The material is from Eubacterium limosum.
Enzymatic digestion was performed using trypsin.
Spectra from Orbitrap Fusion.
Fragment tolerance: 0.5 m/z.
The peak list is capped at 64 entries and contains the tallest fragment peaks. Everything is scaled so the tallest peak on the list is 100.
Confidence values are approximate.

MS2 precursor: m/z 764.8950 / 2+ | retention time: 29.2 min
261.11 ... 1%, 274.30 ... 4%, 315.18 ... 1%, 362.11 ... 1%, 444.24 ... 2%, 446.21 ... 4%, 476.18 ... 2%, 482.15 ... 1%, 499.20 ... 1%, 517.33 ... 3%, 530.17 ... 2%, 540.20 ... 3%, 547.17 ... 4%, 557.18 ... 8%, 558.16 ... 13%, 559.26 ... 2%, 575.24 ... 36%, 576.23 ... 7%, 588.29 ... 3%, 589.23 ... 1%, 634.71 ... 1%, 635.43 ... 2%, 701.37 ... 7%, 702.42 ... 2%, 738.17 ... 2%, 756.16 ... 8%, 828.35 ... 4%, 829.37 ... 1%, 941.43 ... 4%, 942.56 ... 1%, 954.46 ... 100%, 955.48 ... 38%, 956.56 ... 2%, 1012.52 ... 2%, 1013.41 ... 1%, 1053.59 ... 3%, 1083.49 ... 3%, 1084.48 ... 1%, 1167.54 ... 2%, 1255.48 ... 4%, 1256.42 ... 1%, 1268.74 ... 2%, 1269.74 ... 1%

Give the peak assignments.
274.30: y2
446.21: y4
517.33: y5
588.29: y6
701.37: y7
954.46: y10
1053.59: y11
261.11: b2
362.11: b3
476.18: b4
575.24: b5
828.35: b8
941.43: b9
1012.52: b10
1083.49: b11
1255.48: b13
557.18: b5-H2O
558.16: b5-NH3
547.17: a5
756.16: prec-H2O++
559.26: b5-NH3 isotope
576.23: b5 isotope
589.23: y6 isotope
702.42: y7 isotope
829.37: b8 isotope
942.56: b9 isotope
955.48: y10 isotope
1013.41: b10 isotope
1084.48: b11 isotope
1256.42: b13 isotope

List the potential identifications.
1) METNVPGVLAAGDVR | 0.99

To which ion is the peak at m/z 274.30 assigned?
m/z 274.30 is due to y2, that is, the last 2 residues (VR), charge 1+.